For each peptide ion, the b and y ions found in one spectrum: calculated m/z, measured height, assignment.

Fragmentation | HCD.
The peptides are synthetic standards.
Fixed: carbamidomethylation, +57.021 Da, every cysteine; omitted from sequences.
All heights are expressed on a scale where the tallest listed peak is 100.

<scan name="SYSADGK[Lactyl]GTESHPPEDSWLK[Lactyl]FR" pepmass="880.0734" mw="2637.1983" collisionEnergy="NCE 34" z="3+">
<mz_array>1346.674 673.841 175.119 251.103 929.442 1249.621 1115.524 1058.011 908.499 1194.559 338.135 1152.568 522.303 1151.043 625.314 785.886 1023.526</mz_array>
<intensity_array>100.0 42.3 38.6 33.6 26.8 22.7 20.9 20.1 18.6 14.8 8.5 6.1 6.1 6.0 5.8 5.8 5.4</intensity_array>
<annotation>"y10" "y10++" "y1" "b2" "y15++" "y9" "y18++" "y17++" "y6" "y20++" "b3" "y8" "y3" "y19++" "y9++" "y12++" "y7"</annotation>
</scan>

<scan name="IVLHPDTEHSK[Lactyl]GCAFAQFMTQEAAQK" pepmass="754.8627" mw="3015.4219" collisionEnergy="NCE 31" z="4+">
<mz_array>775.394 674.347 147.113 906.435 463.303 546.288 1053.503 417.246 346.208 1042.532 675.382 213.160 388.201 665.344 275.171 565.285 337.677 1181.562 453.240 1329.680 1252.599 655.316 591.285 905.473 626.803 348.182 844.382 1229.044 773.870 326.244 700.337 1121.007</mz_array>
<intensity_array>100.0 58.5 48.8 42.8 39.0 35.3 34.5 28.1 20.3 17.3 15.2 14.6 14.5 14.5 14.2 13.0 12.2 12.0 10.8 10.0 9.3 7.9 6.7 5.2 4.6 4.3 3.4 3.1 2.8 2.2 1.9 1.1</intensity_array>
<annotation>"y7" "y6" "y1" "y8" "b4" "y5" "y9" "y4" "y3" "b9" "b6" "b2" "y7++" "b11++" "y2" "b10++" "y6++" "y10" "b8++" "b11" "y11" "b17+++" "y10++" "b8" "y11++" "b9+++" "y15++" "y21++" "b13++" "b3" "y12++" "y19++"</annotation>
</scan>

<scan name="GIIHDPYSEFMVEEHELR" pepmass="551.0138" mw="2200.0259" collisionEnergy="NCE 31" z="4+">
<mz_array>812.390 175.119 911.458 521.753 536.283 683.347 595.287 456.233 288.203 1042.499 554.305 171.113 703.324 633.336 796.399 406.698 417.246 277.656 442.219 1189.567 883.431 824.372 397.194 421.256 1012.473 676.312 659.808 268.645 833.383 695.329 1159.542 580.275 317.171 594.266 209.126 304.491 959.425 890.896 639.953 677.647 957.422</mz_array>
<intensity_array>100.0 83.7 67.2 65.4 63.2 60.4 56.0 53.9 39.9 33.1 30.3 25.2 24.8 23.8 20.8 20.0 19.6 14.5 13.3 12.9 10.9 9.2 8.9 8.8 8.3 7.9 6.6 6.5 6.4 6.3 4.8 4.3 3.1 2.8 2.6 2.6 2.4 2.2 1.9 1.4 0.7</intensity_array>
<annotation>"y6" "y1" "y7" "y8++" "b5" "y5" "y9++" "y7++" "y2" "y8" "y4" "b2" "y11++" "b6" "b7" "y6++" "y3" "y4++" "b8++" "y9" "b8" "b14++" "y9+++" "b4" "b9" "b17+++" "y10++" "b5++" "y13++" "b12++" "b10" "b10++" "b6++" "y14+++" "y3++" "y7+++" "y15++" "y14++" "y15+++" "y16+++" "b16++"</annotation>
</scan>

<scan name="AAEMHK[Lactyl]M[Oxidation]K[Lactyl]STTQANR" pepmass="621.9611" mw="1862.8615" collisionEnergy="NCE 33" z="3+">
<mz_array>777.385 589.305 690.353 488.258 360.199 887.375 143.081 175.119 977.501 740.340 796.880 1087.491 289.162 861.401</mz_array>
<intensity_array>100.0 84.8 78.8 55.9 39.6 38.6 34.5 28.9 25.8 16.1 14.9 14.5 8.3 7.9</intensity_array>
<annotation>"y7" "y5" "y6" "y4" "y3" "b7" "b2" "y1" "y8" "b6" "y12++" "b8" "y2" "y13++"</annotation>
</scan>

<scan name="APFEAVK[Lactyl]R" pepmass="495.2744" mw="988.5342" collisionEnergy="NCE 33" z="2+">
<mz_array>821.452 674.383 545.341 175.119 459.756 169.097 474.303 375.235 316.166 918.504 445.208 411.229</mz_array>
<intensity_array>100.0 76.3 52.0 50.5 40.1 24.3 11.4 10.6 7.4 7.0 6.9 2.6</intensity_array>
<annotation>"y6" "y5" "y4" "y1" "y7++" "b2" "y3" "y2" "b3" "y7" "b4" "y6++"</annotation>
</scan>

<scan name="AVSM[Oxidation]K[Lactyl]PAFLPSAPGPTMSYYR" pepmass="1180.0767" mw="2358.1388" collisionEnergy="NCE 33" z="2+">
<mz_array>1326.615 1071.493 1754.857 1439.699 175.119 1586.767 405.180 258.145 588.278 1142.530 605.296</mz_array>
<intensity_array>100.0 42.6 38.3 23.1 14.6 7.9 6.7 5.0 5.0 4.4 3.9</intensity_array>
<annotation>"y12" "y9" "y16" "y13" "y1" "y14" "b4" "b3" "y4" "y10" "b5"</annotation>
</scan>

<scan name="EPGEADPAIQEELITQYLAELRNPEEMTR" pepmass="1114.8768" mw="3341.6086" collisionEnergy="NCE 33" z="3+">
<mz_array>1372.700 1232.113 175.119 1168.083 1288.655 284.124 1039.041 762.345 982.499 1103.562 1324.173 227.103 925.957</mz_array>
<intensity_array>100.0 45.2 30.1 27.2 24.4 22.1 17.7 16.7 16.0 15.4 10.7 9.1 8.5</intensity_array>
<annotation>"y23++" "y20++" "y1" "y19++" "y21++" "b3" "y17++" "y6" "y16++" "y18++" "y22++" "b2" "y15++"</annotation>
</scan>

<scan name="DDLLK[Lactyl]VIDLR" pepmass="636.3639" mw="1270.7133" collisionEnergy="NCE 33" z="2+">
<mz_array>288.203 815.499 615.382 344.145 928.583 175.119 516.314 231.061 403.230 457.229</mz_array>
<intensity_array>100.0 89.7 58.2 52.8 43.8 40.5 25.8 24.7 20.9 6.6</intensity_array>
<annotation>"y2" "y6" "y5" "b3" "y7" "y1" "y4" "b2" "y3" "b4"</annotation>
</scan>

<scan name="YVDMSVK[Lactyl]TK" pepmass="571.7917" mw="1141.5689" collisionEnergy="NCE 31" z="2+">
<mz_array>880.444 147.113 263.139 634.377 448.277 765.417 378.166 979.513 547.345 248.160 490.260 274.176 448.215</mz_array>
<intensity_array>100.0 40.3 29.9 26.4 22.9 20.1 18.2 16.3 9.9 9.1 6.7 4.4 1.5</intensity_array>
<annotation>"y7" "y1" "b2" "y5" "y3" "y6" "b3" "y8" "y4" "y2" "y8++" "y4++" "b7++"</annotation>
</scan>

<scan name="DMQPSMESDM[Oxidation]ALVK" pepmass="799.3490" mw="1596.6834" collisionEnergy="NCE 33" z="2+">
<mz_array>1223.565 147.113 247.075 779.397 908.439 1039.480 1126.512 246.181 375.133 612.286 692.365 430.302</mz_array>
<intensity_array>100.0 72.0 52.5 39.9 33.2 27.6 23.6 23.3 22.7 18.6 13.4 12.7</intensity_array>
<annotation>"y11" "y1" "b2" "y7" "y8" "y9" "y10" "y2" "b3" "y11++" "y6" "y4"</annotation>
</scan>

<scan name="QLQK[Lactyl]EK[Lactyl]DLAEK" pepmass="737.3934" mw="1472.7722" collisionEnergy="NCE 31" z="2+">
<mz_array>147.113 904.462 347.193 775.420 276.155 370.208 460.277 1104.578 575.304 1232.637 242.150 552.793 1014.510 507.759 673.364 616.822 899.483 288.155 570.325</mz_array>
<intensity_array>100.0 65.6 58.9 56.5 52.7 37.9 37.1 33.7 27.4 25.3 24.4 21.4 15.4 14.0 13.0 7.0 4.1 3.1 1.8</intensity_array>
<annotation>"y1" "y7" "y3" "y6" "y2" "b3" "y4" "y8" "y5" "y9" "b2" "y8++" "b7" "b7++" "y10++" "y9++" "b6" "y5++" "b4"</annotation>
</scan>

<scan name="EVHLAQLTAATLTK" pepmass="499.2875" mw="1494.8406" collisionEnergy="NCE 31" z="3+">
<mz_array>604.366 533.329 482.267 705.414 147.113 678.357 550.298 248.160 462.292 366.177 361.245 479.261 818.498 791.441 353.211 339.682 446.748 229.118 396.224 240.134 275.653 963.526 231.650 892.489 517.785</mz_array>
<intensity_array>100.0 93.3 79.9 79.1 70.8 56.6 46.8 46.6 29.5 28.3 18.6 17.7 15.4 12.9 12.7 10.3 8.9 8.1 7.8 5.0 4.4 1.5 1.2 1.1 0.3</intensity_array>
<annotation>"y6" "y5" "b9++" "y7" "y1" "b6" "b5" "y2" "y4" "b3" "y3" "b4" "y8" "b7" "y7++" "b6++" "b8++" "b2" "b7++" "b4++" "b5++" "b9" "y4++" "b8" "b10++"</annotation>
</scan>